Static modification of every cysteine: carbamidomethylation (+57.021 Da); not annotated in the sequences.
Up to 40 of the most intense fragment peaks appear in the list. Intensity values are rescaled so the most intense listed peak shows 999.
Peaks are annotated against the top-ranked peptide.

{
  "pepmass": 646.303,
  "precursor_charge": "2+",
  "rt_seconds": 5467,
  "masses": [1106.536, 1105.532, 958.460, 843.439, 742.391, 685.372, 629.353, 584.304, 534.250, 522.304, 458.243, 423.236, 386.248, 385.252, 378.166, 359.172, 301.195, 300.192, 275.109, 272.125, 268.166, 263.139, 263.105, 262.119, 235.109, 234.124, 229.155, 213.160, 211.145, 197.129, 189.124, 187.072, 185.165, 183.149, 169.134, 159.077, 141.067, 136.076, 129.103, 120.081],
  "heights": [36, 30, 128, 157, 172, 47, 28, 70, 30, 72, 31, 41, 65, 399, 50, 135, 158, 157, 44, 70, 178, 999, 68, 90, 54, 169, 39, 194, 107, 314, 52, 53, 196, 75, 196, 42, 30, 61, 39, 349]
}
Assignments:
- immonium F, 120.081
- y6, 742.391
- y7, 843.439
- y8, 958.460
- y4, 522.304
- immonium Y, 136.076
- b2, 187.072
- y5, 685.372
- a2, 159.077
- y3, 423.236
- y9 13C, 1106.536
- y9, 1105.532
Possible peptides:
1. ADFDTGYVTFR [0.99]
Modified residues: none | Calculated monoisotopic mass: 1290.5881 Da | Bond coverage: 7 of 10 | Protein match: Intelectin-1 isoform X1 (itln1, A0AC58JFF1) | Species: Danio rerio

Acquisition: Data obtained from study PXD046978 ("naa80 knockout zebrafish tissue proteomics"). Sampled organism(s): Danio rerio. Sample details: material: gut; genotype: wild type. The peptides come from proteins digested with trypsin. Tandem mass spectra were obtained on Orbitrap Exploris 480 by means of HCD fragmentation.